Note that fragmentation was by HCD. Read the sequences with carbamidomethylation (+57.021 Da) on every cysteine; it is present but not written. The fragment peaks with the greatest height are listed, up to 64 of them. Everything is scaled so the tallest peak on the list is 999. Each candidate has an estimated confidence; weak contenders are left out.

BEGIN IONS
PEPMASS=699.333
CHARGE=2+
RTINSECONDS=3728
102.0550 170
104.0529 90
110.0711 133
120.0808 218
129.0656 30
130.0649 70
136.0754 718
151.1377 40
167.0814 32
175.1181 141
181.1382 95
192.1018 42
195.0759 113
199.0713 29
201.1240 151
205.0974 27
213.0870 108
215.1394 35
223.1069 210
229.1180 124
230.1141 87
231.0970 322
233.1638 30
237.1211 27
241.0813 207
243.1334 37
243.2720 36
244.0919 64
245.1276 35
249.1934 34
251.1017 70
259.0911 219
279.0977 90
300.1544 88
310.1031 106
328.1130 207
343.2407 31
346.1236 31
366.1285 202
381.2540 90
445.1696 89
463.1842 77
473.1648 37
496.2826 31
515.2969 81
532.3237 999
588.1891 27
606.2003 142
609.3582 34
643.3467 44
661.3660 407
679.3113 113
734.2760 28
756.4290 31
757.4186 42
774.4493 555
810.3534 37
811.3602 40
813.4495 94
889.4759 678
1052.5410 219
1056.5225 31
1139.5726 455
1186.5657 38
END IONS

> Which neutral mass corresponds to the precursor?
The value is 1396.651 Da, the product of (m/z − 1.00728) and 2.

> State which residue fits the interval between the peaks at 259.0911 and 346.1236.
A difference of 87.0325 is observed; it matches serine (S), residue mass 87.0320.

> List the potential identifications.
1. EESYDLEPFLR [almost certain, 99%]

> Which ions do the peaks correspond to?
102.0550 a1+
120.0808 imm(F)
136.0754 imm(Y)
175.1181 y1+
201.1240 internal-DL-CO
215.1394 internal-LE-CO
223.1069 internal-SY-CO
229.1180 internal-DL
231.0970 a2+
241.0813 b2-H2O+
243.1334 internal-LE
245.1276 internal-PF
251.1017 internal-SY
259.0911 b2+
279.0977 internal-YD
328.1130 b3-H2O+
346.1236 b3+
366.1285 internal-SYD
515.2969 y4-NH3+
532.3237 y4+
606.2003 b5-H2O+
661.3660 y5+
757.4186 y6-NH3+
774.4493 y6+
889.4759 y7+
1052.5410 y8+
1139.5726 y9+

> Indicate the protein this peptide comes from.
Serpin B8 (SERPINB8, P50452), residues 274 to 284.